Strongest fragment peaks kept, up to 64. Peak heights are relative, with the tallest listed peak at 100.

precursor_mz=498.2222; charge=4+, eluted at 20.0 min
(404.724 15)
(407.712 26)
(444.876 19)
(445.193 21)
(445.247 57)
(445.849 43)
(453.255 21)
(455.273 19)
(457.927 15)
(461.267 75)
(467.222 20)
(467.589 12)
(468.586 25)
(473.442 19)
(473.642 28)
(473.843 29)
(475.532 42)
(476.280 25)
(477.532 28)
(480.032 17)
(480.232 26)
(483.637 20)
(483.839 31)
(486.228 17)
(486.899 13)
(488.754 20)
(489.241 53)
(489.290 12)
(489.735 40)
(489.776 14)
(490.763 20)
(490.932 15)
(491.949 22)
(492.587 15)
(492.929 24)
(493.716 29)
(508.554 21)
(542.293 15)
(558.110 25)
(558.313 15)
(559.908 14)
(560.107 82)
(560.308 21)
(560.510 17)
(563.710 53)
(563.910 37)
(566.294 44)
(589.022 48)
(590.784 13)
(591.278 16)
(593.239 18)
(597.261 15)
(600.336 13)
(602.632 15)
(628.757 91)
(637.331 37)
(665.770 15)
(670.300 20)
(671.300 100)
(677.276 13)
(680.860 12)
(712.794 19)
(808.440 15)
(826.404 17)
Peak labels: 467.22 = y(3) | 566.29 = y(4) | 637.33 = y(5) | 563.91 = y(14) 3+ | 597.26 = b(11) 2+ | 677.28 = b(12) 2+ | 712.79 = b(13) 2+ | 475.53 = b(13) 3+ | 508.55 = b(14) 3+ | 493.72 = prec-H2O 4+
Match: SGRRMC(cam)DATGTC(cam)AVREY [fairly high]
Molecular formula: C77H128N28O28S3
Calculated monoisotopic mass: 1988.8615 Da
Precursor error: -0.9 ppm
Explained intensity: 16%
Bonds covered: 5 of 16
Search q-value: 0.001
Protein match: Peptidase M11 gametolysin domain-containing protein (CHLRE_06g278165v5, A0A2K3DP12)
Protein positions: 421-437
Protein's organism: Chlamydomonas reinhardtii
Precursor neutral mass: 1988.860 Da
Specificity: one end was not made by the enzyme
Order taken from the database: S1-R3, R4-T11, R15-Y17

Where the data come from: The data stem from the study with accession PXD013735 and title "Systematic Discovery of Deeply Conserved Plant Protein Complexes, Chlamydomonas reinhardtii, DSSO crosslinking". The origin of the sample is Chlamydomonas reinhardtii. Recorded for this sample: run type: fraction series; strain: UTEX 90; material: whole-cell native extract; treatment: DSSO crosslinking (0.5 mM, 1 hour); extract: size exclusion chromatography fraction of native extract; fraction: SEC fraction 15. The protein sample was treated with chymotrypsin for digestion. Acquisition: CID on Orbitrap Fusion Lumos.